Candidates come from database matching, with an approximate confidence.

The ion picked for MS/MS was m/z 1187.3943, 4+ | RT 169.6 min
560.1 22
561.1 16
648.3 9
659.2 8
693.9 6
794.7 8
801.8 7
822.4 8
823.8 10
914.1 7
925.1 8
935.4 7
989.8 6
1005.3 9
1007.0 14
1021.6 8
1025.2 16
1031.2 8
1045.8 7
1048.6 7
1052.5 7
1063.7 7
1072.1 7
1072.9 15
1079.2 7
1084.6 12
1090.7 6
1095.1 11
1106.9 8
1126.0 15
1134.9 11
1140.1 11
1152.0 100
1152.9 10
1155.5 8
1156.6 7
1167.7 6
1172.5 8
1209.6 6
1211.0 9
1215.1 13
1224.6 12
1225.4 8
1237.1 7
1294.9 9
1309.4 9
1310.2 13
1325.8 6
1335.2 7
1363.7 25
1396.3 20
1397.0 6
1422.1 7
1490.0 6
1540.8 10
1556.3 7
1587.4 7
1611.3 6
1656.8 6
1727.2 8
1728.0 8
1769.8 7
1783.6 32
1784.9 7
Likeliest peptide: [TMT6plex]-K[TMT6plex]GLC[Carbamidomethyl]IIAGDISPIDVVSHIPVFC[Carbamidomethyl]EENEIPYVYVPSK[TMT6plex] via the M+1 peak
Match probability: 0.20
Competing matches: [TMT6plex]-K[TMT6plex]GLC[Carbamidomethyl]IIAGDISPIDVVSHIPVFC[Carbamidomethyl]EEN[Deamidated]EIPYVYVPSK[TMT6plex] [0.10]
A deamidated peptide is hard to tell from a heavier isotope of the unmodified one.
Neutral mass: 4745.548 Da (M+1 peak)
Peak labels for the first candidate: 822.4: y5, 1084.6: y7, 1294.9: y9, 648.3: y9^2, 693.9: b9^2, 1167.7: b18^2, 1224.6: b19^2, 1540.8: b24^2

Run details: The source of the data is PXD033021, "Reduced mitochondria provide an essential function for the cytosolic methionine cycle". The sample was taken from Paratrimastix pyriformis. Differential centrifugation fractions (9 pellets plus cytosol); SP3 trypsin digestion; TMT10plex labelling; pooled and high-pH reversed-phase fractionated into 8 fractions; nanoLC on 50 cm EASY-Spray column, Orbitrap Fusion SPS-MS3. The proteins underwent trypsin digestion. Recorded with CID fragmentation (instrument: Orbitrap Fusion). Fragment m/z values are accurate only to about 0.5.